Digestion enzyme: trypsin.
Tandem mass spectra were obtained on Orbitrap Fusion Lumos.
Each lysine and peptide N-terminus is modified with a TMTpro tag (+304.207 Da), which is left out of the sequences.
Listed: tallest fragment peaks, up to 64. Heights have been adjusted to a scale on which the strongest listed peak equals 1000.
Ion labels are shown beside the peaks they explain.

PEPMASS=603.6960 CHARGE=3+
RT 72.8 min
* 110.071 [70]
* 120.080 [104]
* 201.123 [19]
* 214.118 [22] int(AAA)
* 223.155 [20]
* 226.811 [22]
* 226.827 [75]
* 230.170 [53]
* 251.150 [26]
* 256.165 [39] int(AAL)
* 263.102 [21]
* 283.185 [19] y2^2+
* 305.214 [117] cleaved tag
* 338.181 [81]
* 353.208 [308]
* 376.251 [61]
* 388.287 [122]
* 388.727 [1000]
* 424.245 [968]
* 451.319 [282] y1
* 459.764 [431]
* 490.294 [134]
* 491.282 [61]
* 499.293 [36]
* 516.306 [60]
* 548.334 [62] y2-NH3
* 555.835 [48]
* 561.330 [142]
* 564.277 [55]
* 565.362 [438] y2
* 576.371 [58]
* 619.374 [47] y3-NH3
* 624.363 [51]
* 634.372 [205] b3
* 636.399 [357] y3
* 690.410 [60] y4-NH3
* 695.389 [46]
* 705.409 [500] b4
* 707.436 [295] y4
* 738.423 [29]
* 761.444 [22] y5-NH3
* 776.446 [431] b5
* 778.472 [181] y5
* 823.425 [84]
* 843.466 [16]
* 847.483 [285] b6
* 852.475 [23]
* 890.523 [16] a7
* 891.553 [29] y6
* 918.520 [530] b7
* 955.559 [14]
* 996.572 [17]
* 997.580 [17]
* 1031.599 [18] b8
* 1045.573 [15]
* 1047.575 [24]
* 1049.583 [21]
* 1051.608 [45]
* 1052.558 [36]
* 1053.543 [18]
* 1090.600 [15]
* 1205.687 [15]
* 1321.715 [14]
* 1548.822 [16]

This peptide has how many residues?
Peptide length = 13 residues.

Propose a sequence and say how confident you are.
TLDAAAALAAANK
Chance of being right: 0.99
Not ruled out: -
Probable co-eluting peptide: ANAFDIDLHIKPEYR (4+), giving 338.181 y2, 490.294 b2, 561.330 b3, 564.277 y4, 823.425 b5, 996.572 y5